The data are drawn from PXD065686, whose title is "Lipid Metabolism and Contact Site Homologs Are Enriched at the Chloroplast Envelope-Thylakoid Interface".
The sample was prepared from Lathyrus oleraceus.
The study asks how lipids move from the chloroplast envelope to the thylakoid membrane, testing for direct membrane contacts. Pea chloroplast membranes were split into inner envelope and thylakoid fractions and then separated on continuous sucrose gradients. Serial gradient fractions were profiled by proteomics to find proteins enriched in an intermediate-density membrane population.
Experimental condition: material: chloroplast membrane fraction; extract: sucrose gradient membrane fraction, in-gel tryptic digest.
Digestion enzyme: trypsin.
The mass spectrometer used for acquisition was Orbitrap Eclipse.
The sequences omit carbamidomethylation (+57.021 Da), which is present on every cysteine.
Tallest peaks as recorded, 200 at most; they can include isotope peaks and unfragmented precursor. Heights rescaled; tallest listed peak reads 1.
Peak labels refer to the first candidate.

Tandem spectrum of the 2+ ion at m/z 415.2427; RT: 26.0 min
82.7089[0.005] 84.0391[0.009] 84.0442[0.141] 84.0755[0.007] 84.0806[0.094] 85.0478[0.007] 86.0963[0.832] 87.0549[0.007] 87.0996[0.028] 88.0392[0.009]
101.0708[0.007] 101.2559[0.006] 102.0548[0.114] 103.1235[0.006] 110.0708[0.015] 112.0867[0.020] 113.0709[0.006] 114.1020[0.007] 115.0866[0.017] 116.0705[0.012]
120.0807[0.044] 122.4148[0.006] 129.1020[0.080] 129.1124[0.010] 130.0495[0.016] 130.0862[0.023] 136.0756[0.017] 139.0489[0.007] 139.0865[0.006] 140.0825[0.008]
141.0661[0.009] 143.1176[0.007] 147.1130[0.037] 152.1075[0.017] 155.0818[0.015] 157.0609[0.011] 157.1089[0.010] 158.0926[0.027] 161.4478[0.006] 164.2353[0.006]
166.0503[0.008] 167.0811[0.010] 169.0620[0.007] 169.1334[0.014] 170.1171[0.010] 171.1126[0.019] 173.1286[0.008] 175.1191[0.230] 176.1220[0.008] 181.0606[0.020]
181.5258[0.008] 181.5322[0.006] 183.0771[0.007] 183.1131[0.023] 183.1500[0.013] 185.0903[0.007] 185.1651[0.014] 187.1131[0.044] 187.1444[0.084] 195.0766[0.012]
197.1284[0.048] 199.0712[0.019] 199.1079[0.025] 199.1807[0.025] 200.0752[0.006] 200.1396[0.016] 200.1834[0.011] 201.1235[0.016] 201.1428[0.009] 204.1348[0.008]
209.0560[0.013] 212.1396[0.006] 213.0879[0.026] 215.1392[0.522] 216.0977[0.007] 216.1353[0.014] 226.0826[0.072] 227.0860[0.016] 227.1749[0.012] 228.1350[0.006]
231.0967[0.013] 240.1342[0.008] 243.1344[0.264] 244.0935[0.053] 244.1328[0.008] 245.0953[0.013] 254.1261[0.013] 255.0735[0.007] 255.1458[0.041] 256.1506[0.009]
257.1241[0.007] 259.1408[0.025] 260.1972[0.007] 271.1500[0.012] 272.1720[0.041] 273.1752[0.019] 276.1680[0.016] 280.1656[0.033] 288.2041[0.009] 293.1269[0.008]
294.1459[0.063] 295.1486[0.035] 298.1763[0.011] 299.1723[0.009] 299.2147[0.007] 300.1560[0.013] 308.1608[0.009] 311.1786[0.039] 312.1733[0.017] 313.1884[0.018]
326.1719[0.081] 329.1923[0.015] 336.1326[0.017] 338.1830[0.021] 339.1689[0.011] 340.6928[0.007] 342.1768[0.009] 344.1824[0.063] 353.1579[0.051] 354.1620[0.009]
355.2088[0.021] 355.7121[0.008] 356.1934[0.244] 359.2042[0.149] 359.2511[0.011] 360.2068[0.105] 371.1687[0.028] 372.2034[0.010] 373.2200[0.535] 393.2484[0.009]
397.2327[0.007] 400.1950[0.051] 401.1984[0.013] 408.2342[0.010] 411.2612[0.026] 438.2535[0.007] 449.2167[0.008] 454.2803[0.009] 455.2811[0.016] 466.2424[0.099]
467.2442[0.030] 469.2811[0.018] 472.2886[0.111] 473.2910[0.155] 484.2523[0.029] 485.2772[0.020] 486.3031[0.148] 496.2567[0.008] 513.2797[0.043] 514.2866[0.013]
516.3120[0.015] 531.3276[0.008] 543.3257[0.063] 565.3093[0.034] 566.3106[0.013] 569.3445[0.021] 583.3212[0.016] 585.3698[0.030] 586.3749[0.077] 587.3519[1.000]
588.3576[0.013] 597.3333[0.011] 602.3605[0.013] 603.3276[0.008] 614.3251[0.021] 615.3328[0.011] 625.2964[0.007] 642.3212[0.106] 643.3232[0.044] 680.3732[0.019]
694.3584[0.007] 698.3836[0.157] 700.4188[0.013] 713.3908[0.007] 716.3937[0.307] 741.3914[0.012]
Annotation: y1 +R 175.1191 | y2 +T 276.1680 | y3 +P 373.2200 | y4 +L 486.3031 | y5 +T 587.3519 | y6 +E 716.3937 | b2 +LE 243.1344 | b3 +T 344.1824 | y1-H2O 157.1089 | y1-NH3 158.0926 | y2-NH3 259.1408 | y3-H2O 355.2088 | y3-NH3 356.1934 | y4-NH3 469.2811 | y5-H2O 569.3445 | y6-H2O 698.3836 | b3-H2O 326.1719 | a2 215.1392 | internal PT-CO 171.1126 | internal PT 199.1079 | internal ET-H2O 213.0879 | internal ET 231.0967 | immonium E-H2O 84.0442 | immonium L/I 86.0963 | immonium E 102.0548 | immonium R-NH3 112.0867 | immonium R 129.1124 | immonium E-H2O isotope 85.0478 | immonium L/I isotope 87.0996 | y1 isotope 176.1220 | y5 isotope 588.3576
Proposed peptide: LETLPTR 99%
Modifications: none
Chemical formula: C36H64N10O12
Theoretical neutral mass: 828.4705 Da
Precursor mass error: +0.4 ppm
Share of listed intensity explained: 60%
Backbone bonds with an ion: 6 of 6